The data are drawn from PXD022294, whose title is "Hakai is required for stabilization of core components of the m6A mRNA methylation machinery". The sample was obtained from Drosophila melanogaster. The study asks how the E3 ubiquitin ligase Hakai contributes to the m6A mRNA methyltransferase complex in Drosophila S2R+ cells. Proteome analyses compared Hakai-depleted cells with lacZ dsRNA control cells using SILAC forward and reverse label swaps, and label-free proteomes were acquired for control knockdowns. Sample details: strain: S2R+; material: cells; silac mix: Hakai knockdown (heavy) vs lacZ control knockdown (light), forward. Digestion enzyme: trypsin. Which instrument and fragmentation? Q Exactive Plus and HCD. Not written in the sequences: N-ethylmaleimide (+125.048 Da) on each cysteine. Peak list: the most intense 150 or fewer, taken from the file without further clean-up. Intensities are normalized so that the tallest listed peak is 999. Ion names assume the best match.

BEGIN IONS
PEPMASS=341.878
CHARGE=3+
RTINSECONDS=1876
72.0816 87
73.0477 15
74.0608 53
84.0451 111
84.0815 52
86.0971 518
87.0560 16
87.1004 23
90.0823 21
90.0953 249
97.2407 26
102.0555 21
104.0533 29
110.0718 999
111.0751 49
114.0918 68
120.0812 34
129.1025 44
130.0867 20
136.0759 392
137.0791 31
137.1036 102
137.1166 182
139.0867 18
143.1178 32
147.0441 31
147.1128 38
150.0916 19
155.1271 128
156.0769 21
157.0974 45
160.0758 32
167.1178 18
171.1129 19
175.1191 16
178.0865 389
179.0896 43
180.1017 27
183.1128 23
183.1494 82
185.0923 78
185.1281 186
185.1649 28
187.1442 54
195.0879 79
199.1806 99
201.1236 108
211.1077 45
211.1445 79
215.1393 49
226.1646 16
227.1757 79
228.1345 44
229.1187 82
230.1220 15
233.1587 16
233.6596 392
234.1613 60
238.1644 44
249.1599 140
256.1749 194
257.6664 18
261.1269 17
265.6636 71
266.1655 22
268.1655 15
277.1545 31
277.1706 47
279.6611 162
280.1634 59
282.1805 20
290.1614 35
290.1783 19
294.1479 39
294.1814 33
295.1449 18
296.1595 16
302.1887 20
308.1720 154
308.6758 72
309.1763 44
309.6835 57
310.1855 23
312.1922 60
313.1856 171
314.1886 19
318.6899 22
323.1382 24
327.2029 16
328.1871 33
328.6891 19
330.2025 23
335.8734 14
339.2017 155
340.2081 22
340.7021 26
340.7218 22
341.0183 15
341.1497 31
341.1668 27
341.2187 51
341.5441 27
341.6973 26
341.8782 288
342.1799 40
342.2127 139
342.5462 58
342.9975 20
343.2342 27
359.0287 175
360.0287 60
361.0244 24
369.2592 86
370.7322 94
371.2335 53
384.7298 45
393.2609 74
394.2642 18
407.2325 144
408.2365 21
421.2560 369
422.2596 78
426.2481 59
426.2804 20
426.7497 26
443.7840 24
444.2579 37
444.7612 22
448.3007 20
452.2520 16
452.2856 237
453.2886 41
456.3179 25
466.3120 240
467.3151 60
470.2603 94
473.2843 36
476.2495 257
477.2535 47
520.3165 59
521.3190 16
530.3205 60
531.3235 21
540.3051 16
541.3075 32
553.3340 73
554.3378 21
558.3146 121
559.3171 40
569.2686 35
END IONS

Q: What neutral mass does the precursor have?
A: Take the m/z, subtract 1.00728, multiply what remains by 3, and you get 1022.612 Da.

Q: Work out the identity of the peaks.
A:
* 155.13 = y1
* 256.17 = y2
* 369.26 = y3
* 466.31 = y4
* 233.66 = y4++
* 302.19 = y5++
* 443.78 = y8++
* 195.09 = b2
* 308.17 = b3
* 421.26 = b4
* 558.31 = b5
* 279.66 = b5++
* 328.19 = b6++
* 384.73 = b7++
* 137.12 = y1-H2O
* 238.16 = y2-H2O
* 448.30 = y4-H2O
* 290.16 = b3-H2O
* 540.31 = b5-H2O
* 426.25 = b8-H2O++
* 393.26 = a4
* 530.32 = a5
* 335.87 = prec-H2O+++
* 341.88 = prec+++
* 294.18 = PLT-H2O internal
* 312.19 = PLT internal
* 74.06 = immonium T
* 86.10 = immonium L/I
* 110.07 = immonium H
* 87.10 = immonium L/I M+1
* 111.08 = immonium H M+1
* 234.16 = y4++ M+1
* 280.16 = b5++ M+1
* 309.18 = b3 M+1
* 328.69 = b6++ M+1
* 342.21 = prec+++ M+1
* 342.55 = prec+++ M+2
* 394.26 = a4 M+1
* 422.26 = b4 M+1
* 426.75 = b8-H2O++ M+1
* 467.32 = y4 M+1
* 531.32 = a5 M+1
* 559.32 = b5 M+1

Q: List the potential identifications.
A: HGLLHPLTK[Label:13C(6)15N(2)] (0.99)

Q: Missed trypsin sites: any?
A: None were missed.

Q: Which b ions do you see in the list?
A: b2, b3, b4, b5, b6 and b7.